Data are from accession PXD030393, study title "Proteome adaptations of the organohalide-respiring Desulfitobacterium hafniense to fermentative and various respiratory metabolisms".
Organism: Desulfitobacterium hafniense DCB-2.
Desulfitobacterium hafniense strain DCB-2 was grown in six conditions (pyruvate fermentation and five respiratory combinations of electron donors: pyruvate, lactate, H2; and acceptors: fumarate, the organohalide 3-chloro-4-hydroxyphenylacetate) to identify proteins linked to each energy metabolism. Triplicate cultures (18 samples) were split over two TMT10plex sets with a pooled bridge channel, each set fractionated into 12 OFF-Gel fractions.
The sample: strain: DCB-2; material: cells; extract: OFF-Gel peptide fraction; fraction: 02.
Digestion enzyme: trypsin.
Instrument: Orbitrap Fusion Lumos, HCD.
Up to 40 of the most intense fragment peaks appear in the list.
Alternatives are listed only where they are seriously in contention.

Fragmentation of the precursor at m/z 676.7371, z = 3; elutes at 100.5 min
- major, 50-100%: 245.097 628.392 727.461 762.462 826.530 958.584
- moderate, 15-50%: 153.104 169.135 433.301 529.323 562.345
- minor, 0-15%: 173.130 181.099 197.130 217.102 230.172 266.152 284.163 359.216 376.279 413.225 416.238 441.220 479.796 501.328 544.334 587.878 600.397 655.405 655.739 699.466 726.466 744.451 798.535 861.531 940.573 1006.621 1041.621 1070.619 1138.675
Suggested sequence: [TMT6plex]-EGIVVVPM[Oxidation]PVSIEGK[TMT6plex] 99%
PTMs: a TMT 6/10/11-plex tag on the N-terminus, oxidation on M8 and a TMT 6/10/11-plex tag on K15
Calculated mass: 2027.1742 Da
Bond coverage: 12 of 14
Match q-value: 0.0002
Protein's organism: Desulfitobacterium hafniense
Neutral mass: 2027.189 Da
Order taken from the database: P7-M8, S11-I12
Peak labels:
VP-CO internal 169.135
VP internal 197.130
PM[Oxidation]-CO internal 217.102
tag ion 230.172
PM[Oxidation] internal 245.097
PVS-H2O internal 266.152
PVS internal 284.163
b1 359.216
y1 376.279
b2 416.238
y2 433.301
VPM[Oxidation]P internal 441.220
y7^2 479.796
a3 501.328
b3 529.323
y3-H2O 544.334
y3 562.345
a4 600.397
b4 628.392
precursor-CH4SO^3 655.405
precursor-CH4SO^3 M+1 655.739
a5 699.466
b5 727.461
y5-H2O 744.451
y5 762.462
a6 798.535
b6 826.530
y6 861.531
y7-H2O 940.573
y7 958.584
b8-CH4SO 1006.621
y8-CH4SO 1041.621
b8 1070.619
y9-CH4SO 1138.675